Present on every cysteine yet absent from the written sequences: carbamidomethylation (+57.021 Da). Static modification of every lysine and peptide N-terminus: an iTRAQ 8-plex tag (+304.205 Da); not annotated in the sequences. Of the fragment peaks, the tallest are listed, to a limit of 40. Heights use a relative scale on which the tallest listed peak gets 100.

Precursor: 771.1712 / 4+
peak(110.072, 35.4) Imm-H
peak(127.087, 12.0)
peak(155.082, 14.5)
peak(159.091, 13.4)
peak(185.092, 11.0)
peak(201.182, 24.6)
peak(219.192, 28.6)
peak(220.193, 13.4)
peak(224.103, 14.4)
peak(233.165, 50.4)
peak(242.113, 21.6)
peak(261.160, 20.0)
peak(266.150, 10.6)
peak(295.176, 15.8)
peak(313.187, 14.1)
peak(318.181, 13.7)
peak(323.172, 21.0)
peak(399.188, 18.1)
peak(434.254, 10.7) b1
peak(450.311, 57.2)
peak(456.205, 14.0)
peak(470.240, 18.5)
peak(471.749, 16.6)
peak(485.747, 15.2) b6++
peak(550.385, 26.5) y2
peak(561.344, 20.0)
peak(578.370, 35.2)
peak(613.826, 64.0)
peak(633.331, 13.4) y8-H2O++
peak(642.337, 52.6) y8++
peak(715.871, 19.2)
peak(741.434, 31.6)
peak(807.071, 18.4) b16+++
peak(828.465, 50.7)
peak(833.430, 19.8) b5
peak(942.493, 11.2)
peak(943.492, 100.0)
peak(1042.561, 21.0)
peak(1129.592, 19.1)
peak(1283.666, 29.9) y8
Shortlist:
#1 EVNEGHPAKVEDFDENLVK	90%
Calculated mass: 3080.6547 Da
Bonds covered: 6 of 18
Taxon: Penaeus vannamei
Observed mass: 3080.656 Da
Residues the ladder does not order: V2-G5, P7-E11, D12-N16, V18-K19

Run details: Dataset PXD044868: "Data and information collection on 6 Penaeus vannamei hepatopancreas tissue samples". Source species: Penaeus vannamei. Experimental condition: material: hepatopancreas; treatment: white spot syndrome virus infection; time: 12 h post infection. The peptides result from digestion with trypsin. The instrument was Q Exactive HF.